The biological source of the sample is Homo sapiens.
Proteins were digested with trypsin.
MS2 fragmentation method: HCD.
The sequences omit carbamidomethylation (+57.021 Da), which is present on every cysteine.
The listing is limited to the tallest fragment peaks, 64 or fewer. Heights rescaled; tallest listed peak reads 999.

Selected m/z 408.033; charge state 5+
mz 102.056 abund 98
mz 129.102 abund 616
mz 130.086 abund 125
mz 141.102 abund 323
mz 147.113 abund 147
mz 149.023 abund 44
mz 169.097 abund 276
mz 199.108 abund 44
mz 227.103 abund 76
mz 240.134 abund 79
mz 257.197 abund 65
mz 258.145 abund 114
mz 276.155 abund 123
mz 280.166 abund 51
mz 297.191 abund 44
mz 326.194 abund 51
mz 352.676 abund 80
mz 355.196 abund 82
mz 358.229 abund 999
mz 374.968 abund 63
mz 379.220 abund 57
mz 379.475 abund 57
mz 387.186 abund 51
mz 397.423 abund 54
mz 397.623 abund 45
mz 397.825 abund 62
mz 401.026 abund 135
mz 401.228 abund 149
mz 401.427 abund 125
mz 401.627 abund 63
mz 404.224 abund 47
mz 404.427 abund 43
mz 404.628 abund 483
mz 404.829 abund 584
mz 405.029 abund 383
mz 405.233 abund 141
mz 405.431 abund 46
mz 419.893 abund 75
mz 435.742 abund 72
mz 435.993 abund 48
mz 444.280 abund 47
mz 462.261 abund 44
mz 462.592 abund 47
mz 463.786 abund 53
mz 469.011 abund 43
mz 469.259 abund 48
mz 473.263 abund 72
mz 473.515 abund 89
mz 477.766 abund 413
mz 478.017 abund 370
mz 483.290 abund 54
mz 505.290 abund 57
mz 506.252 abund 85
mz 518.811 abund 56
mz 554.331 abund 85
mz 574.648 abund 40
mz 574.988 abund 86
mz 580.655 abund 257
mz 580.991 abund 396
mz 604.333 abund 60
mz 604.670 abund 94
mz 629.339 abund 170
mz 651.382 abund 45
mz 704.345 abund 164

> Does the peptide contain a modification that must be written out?
No modifications to list.

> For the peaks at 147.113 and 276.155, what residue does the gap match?
Here the gap is 129.042, a match for glutamate (E) with its residue mass of 129.043.

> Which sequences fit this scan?
KPAPEKKPAEKKPTTEEK - 0.99

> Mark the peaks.
129.10 y1-H2O | 404.83 precursor-NH3 5+ M+1 | 404.63 precursor-NH3 5+ | 580.99 y15 3+ M+1 | 405.03 precursor-NH3 5+ M+2 | 580.66 y15 3+ | 629.34 y11 2+ | 704.35 y6 | 147.11 y1 | 405.23 precursor-NH3 5+ M+3 | 130.09 y1-NH3 | 276.16 y2 | 258.15 y2-H2O | 102.06 imm E | 604.67 y16 3+ M+1 | 554.33 internal-PAEKK | 355.20 internal-PEK | 352.68 y6 2+ | 419.89 y11 3+ | 604.33 y16 3+ | 505.29 y13 3+ | 483.29 internal-PEKK | 387.19 y3-H2O | 280.17 b3-NH3 | 326.19 b6 2+ | 462.59 y12 3+ | 651.38 b6 | 297.19 b3 | 404.43 precursor-H2O 5+

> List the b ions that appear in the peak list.
b3 and b6.